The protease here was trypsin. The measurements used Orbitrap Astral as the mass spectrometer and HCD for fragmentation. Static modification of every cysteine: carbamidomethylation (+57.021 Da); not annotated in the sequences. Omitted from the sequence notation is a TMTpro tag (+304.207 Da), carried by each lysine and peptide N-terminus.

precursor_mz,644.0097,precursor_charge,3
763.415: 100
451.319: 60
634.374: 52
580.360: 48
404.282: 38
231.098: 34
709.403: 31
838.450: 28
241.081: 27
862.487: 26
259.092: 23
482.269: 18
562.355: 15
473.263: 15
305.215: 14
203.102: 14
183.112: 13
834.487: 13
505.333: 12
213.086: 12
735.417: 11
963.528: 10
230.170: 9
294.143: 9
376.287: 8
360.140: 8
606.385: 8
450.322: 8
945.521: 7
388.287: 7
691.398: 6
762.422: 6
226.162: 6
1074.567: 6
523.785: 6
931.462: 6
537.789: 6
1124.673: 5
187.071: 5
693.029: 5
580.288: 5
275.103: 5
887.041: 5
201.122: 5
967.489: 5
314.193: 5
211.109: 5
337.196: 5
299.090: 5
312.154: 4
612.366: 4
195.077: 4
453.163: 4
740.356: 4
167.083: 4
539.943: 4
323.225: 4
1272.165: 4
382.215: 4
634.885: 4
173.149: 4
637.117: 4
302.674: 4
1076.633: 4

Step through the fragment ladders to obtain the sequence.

The precursor at m/z 644.0097, charge 3+, has a neutral mass of 1929.007 Da.

Start at 19.018 (water plus a proton) and follow the y series from the C-terminus:
y1 451.319: +432.301 = K(+304.21)
y2 580.360: +129.041 = E
y3 709.403: +129.043 = E
y4 838.450: +129.047 = E
y5 967.489: +129.039 = E
Taking the last y ion from MH+ leaves 962.53 = a gap (residues unknown)

Take a proton (1.007) as the start and read the b series from the N-terminus:
b1 404.282: +403.275 = V with the terminal +304.21
b2 505.333: +101.051 = T
b3 634.374: +129.041 = E
b4 763.415: +129.041 = E
b5 862.487: +99.072 = V
b6 963.528: +101.041 = T

This spectrum was matched to VTEEVTEEEEK, which has a computed mass of 1929.008 Da.

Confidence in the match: 99%
Annotated peaks:
| m/z | ion |
|---|---|
| 763.42 | b4+ |
| 451.32 | y1+ |
| 634.37 | b3+ |
| 580.36 | y2+ |
| 404.28 | b1+ |
| 231.10 | internal TE |
| 709.40 | y3+ |
| 838.45 | y4+ |
| 241.08 | internal EE-H2O |
| 862.49 | b5+ |
| 259.09 | internal EE |
| 562.36 | y2-H2O+ |
| 305.22 | intact tag |
| 203.10 | internal TE-CO |
| 183.11 | internal VT-H2O |
| 834.49 | a5+ |
| 505.33 | b2+ |
| 213.09 | internal TE-H2O |
| 735.42 | a4+ |
| 963.53 | b6+ |
| 376.29 | a1+ |
| 360.14 | internal TEE |
| 606.39 | a3+ |
| 945.52 | b6-H2O+ |
| 691.40 | y3-H2O+ |
| 226.16 | y1++ |
| 1074.57 | b7-H2O+ |
| 201.12 | internal VT |
| 967.49 | y5+ |